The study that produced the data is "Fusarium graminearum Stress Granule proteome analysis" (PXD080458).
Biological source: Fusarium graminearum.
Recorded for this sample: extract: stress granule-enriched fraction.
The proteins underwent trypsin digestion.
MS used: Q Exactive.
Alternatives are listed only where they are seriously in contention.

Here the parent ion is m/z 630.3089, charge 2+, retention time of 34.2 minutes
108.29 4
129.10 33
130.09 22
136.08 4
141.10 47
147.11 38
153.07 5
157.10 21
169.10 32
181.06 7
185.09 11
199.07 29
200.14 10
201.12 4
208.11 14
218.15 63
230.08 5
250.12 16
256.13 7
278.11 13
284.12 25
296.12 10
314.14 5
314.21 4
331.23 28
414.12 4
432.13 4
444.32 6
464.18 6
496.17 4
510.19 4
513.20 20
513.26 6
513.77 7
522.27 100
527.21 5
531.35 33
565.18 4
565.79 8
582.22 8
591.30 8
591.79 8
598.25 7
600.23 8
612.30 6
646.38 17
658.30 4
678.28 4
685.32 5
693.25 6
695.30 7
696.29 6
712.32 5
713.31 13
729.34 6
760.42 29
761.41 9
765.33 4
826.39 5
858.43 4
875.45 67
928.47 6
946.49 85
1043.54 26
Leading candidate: (ac)-SSPADNDSLLAK
ID confidence: high, 99%
Mods: acetylation on the N-terminus
Formula: C52H86N14O22
Monoisotopic mass: 1258.6041 Da
Precursor mass error: -0.7 ppm
Source protein: NADH-cytochrome b5 reductase (FUG_LOCUS245042, A0A2H3FXS3)
Protein positions: 2-13
Taxon: Gibberella zeae
Order not fixed by the main ion series: none
Matched peaks:
- y10++, 522.27
- y9, 946.49
- y8, 875.45
- y2, 218.15
- internal PA-CO, 141.10
- y1, 147.11
- y1-H2O, 129.10
- y5, 531.35
- internal PA, 169.10
- b2-H2O, 199.07
- y7, 760.42
- y3, 331.23
- y10, 1043.54
- internal PAD, 284.12
- y1-NH3, 130.09
- internal SP-CO, 157.10
- internal PADND, 513.20
- y6, 646.38
- internal SP, 185.09
- y2-H2O, 200.14
- b3-H2O, 296.12
- y11++, 565.79
- internal PADNDS, 600.23
- internal SPA, 256.13
- y10-NH3++, 513.77
- y9-H2O, 928.47
- y10-H2O++, 513.26
- y4, 444.32
- b3, 314.14
- internal DN, 230.08
- y2-NH3, 201.12
- y3-NH3, 314.21
- internal DNDS, 432.13
- y8-NH3, 858.43